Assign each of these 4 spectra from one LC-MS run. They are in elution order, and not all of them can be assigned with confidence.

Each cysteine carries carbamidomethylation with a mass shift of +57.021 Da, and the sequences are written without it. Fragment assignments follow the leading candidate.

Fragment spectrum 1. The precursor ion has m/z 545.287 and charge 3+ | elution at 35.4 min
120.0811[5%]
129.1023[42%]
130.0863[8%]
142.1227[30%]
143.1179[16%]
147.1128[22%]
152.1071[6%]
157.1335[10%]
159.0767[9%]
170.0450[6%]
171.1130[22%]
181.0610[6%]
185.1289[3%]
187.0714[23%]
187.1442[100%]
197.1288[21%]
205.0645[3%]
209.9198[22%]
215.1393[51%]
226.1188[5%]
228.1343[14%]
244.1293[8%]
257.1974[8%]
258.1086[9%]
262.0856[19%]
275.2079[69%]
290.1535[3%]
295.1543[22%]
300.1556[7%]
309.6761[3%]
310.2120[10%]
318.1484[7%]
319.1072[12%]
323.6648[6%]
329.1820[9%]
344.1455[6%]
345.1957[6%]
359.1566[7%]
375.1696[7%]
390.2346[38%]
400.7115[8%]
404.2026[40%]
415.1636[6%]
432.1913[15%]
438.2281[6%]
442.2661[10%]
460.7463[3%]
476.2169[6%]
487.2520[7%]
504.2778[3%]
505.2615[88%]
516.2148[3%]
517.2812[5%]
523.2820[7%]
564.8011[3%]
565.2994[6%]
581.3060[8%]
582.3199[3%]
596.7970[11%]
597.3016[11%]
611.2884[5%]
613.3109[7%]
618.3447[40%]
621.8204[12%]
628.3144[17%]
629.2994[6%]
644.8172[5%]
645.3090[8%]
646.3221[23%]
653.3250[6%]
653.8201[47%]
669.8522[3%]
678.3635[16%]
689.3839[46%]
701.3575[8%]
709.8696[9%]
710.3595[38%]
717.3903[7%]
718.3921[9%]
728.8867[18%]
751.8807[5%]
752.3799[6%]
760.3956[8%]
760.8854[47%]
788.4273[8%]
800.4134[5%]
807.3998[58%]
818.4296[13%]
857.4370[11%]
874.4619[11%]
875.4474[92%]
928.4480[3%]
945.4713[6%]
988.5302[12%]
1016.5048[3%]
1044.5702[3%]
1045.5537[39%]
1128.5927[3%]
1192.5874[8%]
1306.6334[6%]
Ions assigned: 147.1128 [y1 +K] | 275.2079 [y2 +K] | 390.2346 [y3 +D] | 505.2615 [y4 +N[Deamidated]] | 618.3447 [y5 +I] | 309.6761 [y5^2+] | 689.3839 [y6 +A] | 345.1957 [y6^2+] | 818.4296 [y7 +E] | 875.4474 [y8 +G] | 438.2281 [y8^2+] | 988.5302 [y9 +L] | 1045.5537 [y10 +G] | 523.2820 [y10^2+] | 1192.5874 [y11 +M[Oxidation]] | 596.7970 [y11^2+] | 1306.6334 [y12 +N] | 653.8201 [y12^2+] | 710.3595 [y13^2+ +L] | 760.8854 [y14^2+ +T] | 215.1393 [b2 +IT] | 442.2661 [b4 +LN] | 646.3221 [b6 +M[Oxidation]G] | 945.4713 [b9 +LGE] | 1016.5048 [b10 +A] | 129.1023 [y1-H2O] | 130.0863 [y1-NH3] | 257.1974 [y2-H2O] | 487.2520 [y4-H2O] | 244.1293 [y4-H2O^2+] | 800.4134 [y7-H2O] | 400.7115 [y7-H2O^2+] | 857.4370 [y8-H2O] | 1128.5927 [y11-CH4SO] | 564.8011 [y11-CH4SO^2+] | 621.8204 [y12-CH4SO^2+] | 644.8172 [y12-H2O^2+] | 645.3090 [y12-NH3^2+] | 678.3635 [y13-CH4SO^2+] | 701.3575 [y13-H2O^2+] | 728.8867 [y14-CH4SO^2+] | 751.8807 [y14-H2O^2+] | 197.1288 [b2-H2O] | 310.2120 [b3-H2O] | 628.3144 [b6-H2O] | 629.2994 [b6-NH3] | 928.4480 [b9-NH3] | 187.1442 [a2] | 143.1179 [GL-CO internal] | 157.1335 [AI-CO internal] | 159.0767 [GE-CO internal] | 171.1130 [GL internal] | 185.1289 [AI internal] | 187.0714 [GE internal] | 205.0645 [M[Oxidation]G internal] | 228.1343 [LN internal] | 258.1086 [GEA internal] | 262.0856 [NM[Oxidation] internal] | 300.1556 [LGE internal] | 318.1484 [M[Oxidation]GL internal] | 319.1072 [NM[Oxidation]G internal] | 329.1820 [TLN internal] | 344.1455 [IN[Deamidated]D internal] | 359.1566 [N[Deamidated]DK internal] | 375.1696 [LNM[Oxidation] internal] | 432.1913 [LNM[Oxidation]G internal] | 476.2169 [TLNM[Oxidation] internal] | 597.3016 [y11^2+ iso1] | 752.3799 [y14-H2O^2+ iso1]
Hits:
1) ITLNM[Oxidation]GLGEAIN[Deamidated]DKK (confidence 0.99)
Bond coverage: 14 of 14
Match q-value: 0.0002
Taxon: Cupriavidus necator
Order taken from the database: none

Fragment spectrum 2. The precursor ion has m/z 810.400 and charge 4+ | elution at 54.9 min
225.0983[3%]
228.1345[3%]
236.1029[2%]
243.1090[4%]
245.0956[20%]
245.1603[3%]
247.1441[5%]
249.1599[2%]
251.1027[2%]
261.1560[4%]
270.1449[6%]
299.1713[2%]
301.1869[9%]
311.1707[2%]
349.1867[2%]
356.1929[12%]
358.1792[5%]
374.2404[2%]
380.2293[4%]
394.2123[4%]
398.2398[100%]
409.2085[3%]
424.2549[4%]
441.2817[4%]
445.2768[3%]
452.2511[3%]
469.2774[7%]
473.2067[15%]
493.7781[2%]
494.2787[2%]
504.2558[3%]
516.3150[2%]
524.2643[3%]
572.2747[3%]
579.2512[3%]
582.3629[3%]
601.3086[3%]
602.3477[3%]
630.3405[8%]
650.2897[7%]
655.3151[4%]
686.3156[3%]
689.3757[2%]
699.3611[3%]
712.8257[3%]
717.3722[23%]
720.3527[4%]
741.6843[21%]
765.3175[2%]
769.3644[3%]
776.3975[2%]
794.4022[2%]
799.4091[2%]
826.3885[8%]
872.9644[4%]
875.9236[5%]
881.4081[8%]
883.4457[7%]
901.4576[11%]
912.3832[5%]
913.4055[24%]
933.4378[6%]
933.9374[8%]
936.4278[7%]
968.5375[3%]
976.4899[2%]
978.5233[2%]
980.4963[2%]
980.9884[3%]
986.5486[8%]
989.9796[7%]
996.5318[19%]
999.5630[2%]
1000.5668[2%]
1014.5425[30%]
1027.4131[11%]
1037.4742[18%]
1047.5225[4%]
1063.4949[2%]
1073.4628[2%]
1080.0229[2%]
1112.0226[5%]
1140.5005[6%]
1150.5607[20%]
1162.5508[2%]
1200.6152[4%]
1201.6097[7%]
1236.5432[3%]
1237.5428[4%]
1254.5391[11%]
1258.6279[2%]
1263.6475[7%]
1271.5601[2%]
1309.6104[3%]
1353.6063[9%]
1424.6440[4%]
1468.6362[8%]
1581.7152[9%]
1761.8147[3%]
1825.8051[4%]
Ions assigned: 301.1869 [y3 +PGK] | 398.2398 [y4 +P] | 976.4899 [y9] | 1047.5225 [y10 +A] | 524.2643 [y10^2+] | 1162.5508 [y11 +D] | 1309.6104 [y12 +F] | 655.3151 [y12^2+] | 1424.6440 [y13 +D] | 712.8257 [y13^2+] | 769.3644 [y14^2+ +I] | 826.3885 [y15^2+ +N] | 875.9236 [y16^2+ +V] | 933.4378 [y17^2+ +D] | 989.9796 [y18^2+ +L] | 1063.4949 [y19^2+ +M[Oxidation]] | 1112.0226 [y20^2+ +P] | 741.6843 [y20^3+] | 247.1441 [b2 +VF] | 394.2123 [b3 +F] | 630.3405 [b5 +VH] | 717.3722 [b6 +S] | 901.4576 [b8 +PS] | 1014.5425 [b9 +I] | 1258.6279 [b11 +PM[Oxidation]] | 380.2293 [y4-H2O] | 1080.0229 [y20-CH4SO^2+] | 699.3611 [b6-H2O] | 883.4457 [b8-H2O] | 996.5318 [b9-H2O] | 1150.5607 [b21-H2O^2+] | 602.3477 [a5] | 689.3757 [a6] | 986.5486 [a9] | 225.0983 [HS internal] | 228.1345 [NI internal] | 245.0956 [PM[Oxidation] internal] | 358.1792 [IPM[Oxidation] internal] | 473.2067 [PM[Oxidation]LD internal] | 572.2747 [PM[Oxidation]LDV internal] | 686.3156 [PM[Oxidation]LDVN internal] | 933.9374 [y17^2+ iso1]
Hits:
1) VFFVHSPSIPM[Oxidation]LDVNIDFDAGSRYDPPGK with an M+2 precursor (confidence 0.99)
Bond coverage: 19 of 28
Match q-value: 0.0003
Taxon: Cupriavidus necator
Order taken from the database: V1-F2, V4-H5, P7-S8, G21-D25, P27-K29

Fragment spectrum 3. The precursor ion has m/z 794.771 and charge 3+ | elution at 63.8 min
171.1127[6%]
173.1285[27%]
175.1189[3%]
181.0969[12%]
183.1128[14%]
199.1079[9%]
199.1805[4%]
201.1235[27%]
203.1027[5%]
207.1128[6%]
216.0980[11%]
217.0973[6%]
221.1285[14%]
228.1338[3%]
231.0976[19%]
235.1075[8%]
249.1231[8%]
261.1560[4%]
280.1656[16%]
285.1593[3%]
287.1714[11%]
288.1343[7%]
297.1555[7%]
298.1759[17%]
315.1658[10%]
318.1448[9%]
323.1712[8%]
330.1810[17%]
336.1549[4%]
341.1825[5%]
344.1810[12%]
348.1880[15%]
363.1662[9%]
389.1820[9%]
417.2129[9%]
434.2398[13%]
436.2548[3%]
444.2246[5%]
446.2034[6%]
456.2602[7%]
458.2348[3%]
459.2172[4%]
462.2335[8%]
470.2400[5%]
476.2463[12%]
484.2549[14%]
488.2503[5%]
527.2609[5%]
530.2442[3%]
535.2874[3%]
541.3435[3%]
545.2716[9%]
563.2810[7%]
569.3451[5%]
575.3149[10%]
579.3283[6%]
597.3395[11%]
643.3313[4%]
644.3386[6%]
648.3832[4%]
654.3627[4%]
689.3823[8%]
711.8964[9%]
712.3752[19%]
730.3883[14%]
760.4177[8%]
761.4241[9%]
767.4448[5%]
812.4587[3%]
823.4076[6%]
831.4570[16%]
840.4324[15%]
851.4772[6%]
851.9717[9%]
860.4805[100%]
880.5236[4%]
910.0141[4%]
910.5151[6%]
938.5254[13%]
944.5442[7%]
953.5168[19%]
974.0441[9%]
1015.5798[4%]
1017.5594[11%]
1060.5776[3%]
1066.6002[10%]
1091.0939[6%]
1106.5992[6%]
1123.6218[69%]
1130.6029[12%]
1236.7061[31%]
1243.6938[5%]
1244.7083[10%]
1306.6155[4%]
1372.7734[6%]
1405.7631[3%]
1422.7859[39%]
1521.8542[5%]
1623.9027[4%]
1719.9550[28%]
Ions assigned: 261.1560 [y2 +NK] | 476.2463 [y4 +QS] | 575.3149 [y5 +V] | 712.3752 [y6 +H] | 840.4324 [y7 +Q] | 953.5168 [y8 +L] | 1066.6002 [y9 +L] | 1123.6218 [y10 +G] | 1236.7061 [y11 +L] | 1422.7859 [y12 +W] | 711.8964 [y12^2+] | 1521.8542 [y13 +V] | 761.4241 [y13^2+] | 1719.9550 [y15 +PT] | 860.4805 [y15^2+] | 910.0141 [y16^2+ +V] | 938.5254 [y17^2+ +G] | 974.0441 [y18^2+ +A] | 1091.0939 [y20^2+ +FS] | 201.1235 [b2 +VT] | 348.1880 [b3 +F] | 563.2810 [b6 +SAG] | 1017.5594 [b19^2+] | 458.2348 [y4-H2O] | 459.2172 [y4-NH3] | 823.4076 [y7-NH3] | 1106.5992 [y10-NH3] | 1405.7631 [y12-NH3] | 851.4772 [y15-H2O^2+] | 851.9717 [y15-NH3^2+] | 183.1128 [b2-H2O] | 330.1810 [b3-H2O] | 417.2129 [b4-H2O] | 488.2503 [b5-H2O] | 545.2716 [b6-H2O] | 644.3386 [b7-H2O] | 173.1285 [a2] | 535.2874 [a6] | 171.1127 [LG internal] | 181.0969 [PT-H2O internal] | 199.1079 [PT internal] | 207.1128 [FS-CO internal] | 216.0980 [QS internal] | 217.0973 [FS-H2O internal] | 221.1285 [TF-CO internal] | 228.1338 [VQ internal] | 235.1075 [FS internal] | 249.1231 [TF internal] | 280.1656 [VPT-H2O internal] | 297.1555 [VQS-H2O internal] | 298.1759 [VPT internal] | 315.1658 [VQS internal] | 318.1448 [TFS-H2O internal] | 336.1549 [TFS internal] | 363.1662 [FSAG internal] | 456.2602 [VWLG internal] | 484.2549 [PTVW internal] | 597.3395 [PTVWL internal] | 654.3627 [PTVWLG internal] | 910.5151 [y16^2+ iso1]
Hits:
1) VTFSAGVPTVWLGLLQHVQSNK with an M+1 precursor (confidence 0.50)
2) VTFSAGVPTVWLGLIQHVQSNK with an M+1 precursor (confidence 0.50)

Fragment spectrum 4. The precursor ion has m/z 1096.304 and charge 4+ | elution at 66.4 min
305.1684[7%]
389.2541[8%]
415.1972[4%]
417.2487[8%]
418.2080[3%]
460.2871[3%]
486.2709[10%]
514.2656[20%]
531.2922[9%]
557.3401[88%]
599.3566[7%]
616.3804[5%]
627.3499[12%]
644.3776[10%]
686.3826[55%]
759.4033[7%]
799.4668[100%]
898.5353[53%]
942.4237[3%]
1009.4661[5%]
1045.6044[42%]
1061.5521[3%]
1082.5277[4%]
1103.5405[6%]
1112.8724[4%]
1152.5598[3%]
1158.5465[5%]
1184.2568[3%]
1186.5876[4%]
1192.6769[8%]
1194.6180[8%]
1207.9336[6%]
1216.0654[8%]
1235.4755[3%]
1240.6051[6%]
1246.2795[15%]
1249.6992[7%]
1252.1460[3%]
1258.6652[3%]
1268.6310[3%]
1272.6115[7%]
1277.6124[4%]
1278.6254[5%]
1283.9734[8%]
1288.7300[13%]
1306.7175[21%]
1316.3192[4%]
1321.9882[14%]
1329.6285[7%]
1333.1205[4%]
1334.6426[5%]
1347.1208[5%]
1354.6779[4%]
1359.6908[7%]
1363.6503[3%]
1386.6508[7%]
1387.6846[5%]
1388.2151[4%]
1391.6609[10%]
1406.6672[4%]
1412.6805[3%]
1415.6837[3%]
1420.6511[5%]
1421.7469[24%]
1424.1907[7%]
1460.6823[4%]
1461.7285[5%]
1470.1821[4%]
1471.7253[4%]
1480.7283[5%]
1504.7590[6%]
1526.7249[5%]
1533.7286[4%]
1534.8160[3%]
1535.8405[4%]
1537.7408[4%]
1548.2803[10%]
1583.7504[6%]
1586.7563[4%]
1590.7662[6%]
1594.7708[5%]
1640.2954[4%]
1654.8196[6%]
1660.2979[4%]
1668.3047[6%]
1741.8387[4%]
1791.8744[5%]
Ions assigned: 460.2871 [y4] | 557.3401 [y5 +P] | 686.3826 [y6 +E] | 799.4668 [y7 +L] | 898.5353 [y8 +V] | 1045.6044 [y9 +F] | 1192.6769 [y10 +F] | 1249.6992 [y11 +G] | 1306.7175 [y12 +G] | 1421.7469 [y13 +N[Deamidated]] | 1534.8160 [y14 +I] | 1194.6180 [y21^2+] | 1258.6652 [y22^2+ +K] | 1504.7590 [y26^2+] | 1548.2803 [y27^2+ +S] | 1654.8196 [y29^2+ +NV] | 1184.2568 [y31^3+ +NQ] | 1207.9336 [y32^3+ +A] | 1246.2795 [y33^3+ +D] | 1283.9734 [y34^3+ +L] | 1321.9882 [y35^3+ +N] | 1359.6908 [y36^3+ +L] | 417.2487 [b4] | 531.2922 [b5 +N] | 644.3776 [b6 +L] | 759.4033 [b7 +D] | 1186.5876 [b11] | 1537.7408 [b27^2+] | 1594.7708 [b29^2+ +GG] | 1668.3047 [b30^2+ +F] | 1741.8387 [b31^2+ +F] | 514.2656 [b5-NH3] | 627.3499 [b6-NH3] | 1268.6310 [b12-NH3] | 1354.6779 [b13-H2O] | 1471.7253 [b26-NH3^2+] | 389.2541 [a4] | 616.3804 [a6] | 415.1972 [WIN[Deamidated] internal]
Hits:
1) FGVLNLDANQNVSSFEEKPRDEIGWIN[Deamidated]GGFFVLEPSVVR with an M+2 precursor (confidence 0.90)
Bond coverage: 23 of 38
Taxon: Cupriavidus necator
Order taken from the database: F1-V3, N9-Q10, S14-E17, P19-W25, S36-R39

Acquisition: The analysed material came from Cupriavidus necator H16. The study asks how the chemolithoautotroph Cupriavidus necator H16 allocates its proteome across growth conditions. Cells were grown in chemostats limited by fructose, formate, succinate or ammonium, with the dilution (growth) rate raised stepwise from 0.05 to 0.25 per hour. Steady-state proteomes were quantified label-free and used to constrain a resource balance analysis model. The sample: strain: H16 (DSM 428); genome: GCA_000009285.2; material: whole cells; setting: chemostat steady state; medium: minimal medium, ammonium limitation (fructose carbon source); dilution rate: 0.20 per hour. The digestion used trypsin. Instrument: Q Exactive HF, HCD.